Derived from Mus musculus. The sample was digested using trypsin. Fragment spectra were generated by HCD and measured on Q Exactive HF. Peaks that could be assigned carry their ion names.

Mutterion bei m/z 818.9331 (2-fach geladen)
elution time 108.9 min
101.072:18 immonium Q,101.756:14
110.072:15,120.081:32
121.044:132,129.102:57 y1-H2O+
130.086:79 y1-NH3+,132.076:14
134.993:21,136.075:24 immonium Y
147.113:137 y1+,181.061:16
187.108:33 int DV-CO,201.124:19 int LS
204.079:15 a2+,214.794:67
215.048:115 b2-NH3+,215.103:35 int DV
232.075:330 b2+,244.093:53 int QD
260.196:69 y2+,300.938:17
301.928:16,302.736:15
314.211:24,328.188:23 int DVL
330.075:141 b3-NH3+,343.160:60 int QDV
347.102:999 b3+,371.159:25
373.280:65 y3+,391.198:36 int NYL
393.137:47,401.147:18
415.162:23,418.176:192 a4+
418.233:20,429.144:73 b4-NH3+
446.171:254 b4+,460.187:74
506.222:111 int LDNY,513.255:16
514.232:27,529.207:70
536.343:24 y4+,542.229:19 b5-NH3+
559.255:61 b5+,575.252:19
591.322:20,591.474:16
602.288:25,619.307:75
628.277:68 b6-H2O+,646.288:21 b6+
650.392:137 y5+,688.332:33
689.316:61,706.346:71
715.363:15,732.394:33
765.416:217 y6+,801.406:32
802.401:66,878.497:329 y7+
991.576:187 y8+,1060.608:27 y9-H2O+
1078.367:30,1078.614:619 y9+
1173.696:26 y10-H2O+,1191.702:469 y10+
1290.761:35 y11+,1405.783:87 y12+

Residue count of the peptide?
14 amino acid residues.

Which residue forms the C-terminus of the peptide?
Residue: lysine (K).

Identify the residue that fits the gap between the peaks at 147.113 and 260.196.
Measured gap 113.083 versus residue mass 113.084: a match to leucine or isoleucine (L/I).

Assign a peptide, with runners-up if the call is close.
- CQDVLSLLDNYLIK | 0.99

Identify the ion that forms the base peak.
The peak at m/z 347.102 is b3+: the first 3 residues (CQD), charge 1+.

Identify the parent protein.
14-3-3 protein gamma (Ywhag, P61982), residues 97 to 110.